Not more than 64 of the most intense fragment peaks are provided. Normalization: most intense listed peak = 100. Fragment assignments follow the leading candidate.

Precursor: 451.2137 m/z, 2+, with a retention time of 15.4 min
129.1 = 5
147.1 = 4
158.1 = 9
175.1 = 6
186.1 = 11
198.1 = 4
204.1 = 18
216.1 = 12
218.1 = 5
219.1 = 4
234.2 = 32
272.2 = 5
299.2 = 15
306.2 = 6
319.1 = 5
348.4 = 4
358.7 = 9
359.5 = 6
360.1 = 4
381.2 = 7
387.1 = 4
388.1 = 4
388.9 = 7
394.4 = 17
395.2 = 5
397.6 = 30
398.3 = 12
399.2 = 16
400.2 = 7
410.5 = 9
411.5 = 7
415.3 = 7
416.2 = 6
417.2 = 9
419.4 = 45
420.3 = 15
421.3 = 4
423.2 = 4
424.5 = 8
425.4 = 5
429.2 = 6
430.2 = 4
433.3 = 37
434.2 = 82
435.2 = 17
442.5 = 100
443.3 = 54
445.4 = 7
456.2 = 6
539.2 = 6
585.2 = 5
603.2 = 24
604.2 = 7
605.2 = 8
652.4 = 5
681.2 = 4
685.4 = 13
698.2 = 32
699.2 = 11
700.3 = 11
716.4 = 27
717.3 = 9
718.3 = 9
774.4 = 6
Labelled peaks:
* 147.1 = y1 +K
* 204.1 = y2 +G
* 319.1 = y3 +D
* 456.2 = y4 +H
* 603.2 = y5 +M[Oxidation]
* 716.4 = y6 +I
* 358.7 = y6²⁺
* 394.4 = y7²⁺ +A
* 186.1 = b2 +NA
* 299.2 = b3 +I
* 698.2 = b6 +M[Oxidation]HD
* 129.1 = y1-H2O
* 585.2 = y5-H2O
* 429.2 = b4-NH3
* 681.2 = b6-NH3
* 158.1 = a2
* 442.5 = precursor-H2O²⁺
* 604.2 = y5 M+1
* 699.2 = b6 M+1
* 717.3 = y6 M+1
First choice: NAIM[Oxidation]HDGK - firm, 99%
Modifications: oxidation on M4
Elemental formula: C36H60N12O13S
Theoretical neutral mass: 900.4124 Da
Precursor mass error: +0.5 ppm
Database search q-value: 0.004
From protein: Glycine betaine/proline betaine-binding periplasmic protein (proX, P0AFM3)
Residues: 290-297
Organism: Escherichia coli
Peptide ends: one end was not made by the enzyme

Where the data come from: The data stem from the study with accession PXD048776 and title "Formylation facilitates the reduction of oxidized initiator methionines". Sample source (organism): Escherichia coli. Experimental condition: method: C18 nanoLC, Orbitrap Fusion Lumos, positive mode, DDA CID. Proteins were cut into peptides with trypsin. Precursor fragmentation: CID. Fragment m/z values are accurate only to about 0.5.